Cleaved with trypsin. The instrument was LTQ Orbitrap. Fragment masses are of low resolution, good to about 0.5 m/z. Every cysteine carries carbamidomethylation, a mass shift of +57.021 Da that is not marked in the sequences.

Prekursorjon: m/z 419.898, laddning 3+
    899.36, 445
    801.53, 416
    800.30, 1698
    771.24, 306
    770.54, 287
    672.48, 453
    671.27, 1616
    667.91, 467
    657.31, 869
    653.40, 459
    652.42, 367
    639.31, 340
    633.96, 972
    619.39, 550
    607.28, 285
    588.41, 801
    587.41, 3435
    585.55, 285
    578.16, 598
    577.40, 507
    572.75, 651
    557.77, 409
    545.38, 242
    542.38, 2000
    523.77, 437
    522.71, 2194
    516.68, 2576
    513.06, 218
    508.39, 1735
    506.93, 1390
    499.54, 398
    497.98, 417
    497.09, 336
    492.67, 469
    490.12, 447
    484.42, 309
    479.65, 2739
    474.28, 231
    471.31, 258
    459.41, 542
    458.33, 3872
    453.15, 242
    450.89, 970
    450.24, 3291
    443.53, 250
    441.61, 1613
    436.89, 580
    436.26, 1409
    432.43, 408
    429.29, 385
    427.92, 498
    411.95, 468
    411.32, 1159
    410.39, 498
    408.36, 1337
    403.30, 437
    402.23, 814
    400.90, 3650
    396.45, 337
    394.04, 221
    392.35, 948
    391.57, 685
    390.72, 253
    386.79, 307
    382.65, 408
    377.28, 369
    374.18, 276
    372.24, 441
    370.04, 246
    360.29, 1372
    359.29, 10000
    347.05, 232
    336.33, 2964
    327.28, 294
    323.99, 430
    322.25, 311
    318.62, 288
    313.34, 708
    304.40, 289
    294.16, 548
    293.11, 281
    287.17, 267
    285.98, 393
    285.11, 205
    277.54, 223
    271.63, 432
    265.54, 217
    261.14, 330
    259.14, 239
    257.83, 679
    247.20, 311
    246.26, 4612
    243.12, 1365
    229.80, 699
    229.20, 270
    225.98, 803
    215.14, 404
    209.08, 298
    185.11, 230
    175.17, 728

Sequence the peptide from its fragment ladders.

Taking the precursor at m/z 419.898 with its charge of 3+, we get a neutral mass of 1256.672 Da.

y series, read from the C-terminus, starting from water plus a proton (19.018):
y1 175.17: +156.15 = R
y2 246.26: +71.09 = A
y3 359.29: +113.03 = L/I
y4 458.33: +99.04 = V
y5 587.41: +129.08 = E
Gap from the last y ion to MH+: 670.27 = residues left unassigned

b ions in order from the N-terminus, measured from a proton (1.007):
b2 243.12: +242.11 = a gap that fits E + L/I, or K/Q + N (order open)
b3 372.24: +129.12 = E
b4 429.29: +57.05 = G
b6 671.27: +241.98 = a gap that fits E + L/I, or K/Q + N (order open)
b7 800.30: +129.03 = E

Combined: [242.11 Da]EG[241.98 Da]EVLAR. These steps give only the mass of each gap. L is written for L/I.

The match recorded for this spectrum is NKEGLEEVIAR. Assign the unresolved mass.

242.11 = NK (calculated 242.138)
241.98 = LE (calculated 242.127)
Calculated mass 1256.672 Da; observed 1256.672 Da.

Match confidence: almost certain, 99%
Identified fragments: 175.17 y1, 246.26 y2, 359.29 y3, 458.33 y4, 587.41 y5, 508.39 y9 2+, 243.12 b2, 372.24 b3, 429.29 b4, 671.27 b6, 336.33 b6 2+, 800.30 b7, 400.90 b7 2+, 450.24 b8 2+, 506.93 b9 2+, 411.32 b4-H2O, 542.38 b5 or b10 2+, 360.29 y3 M+1, 459.41 y4 M+1, 588.41 y5 M+1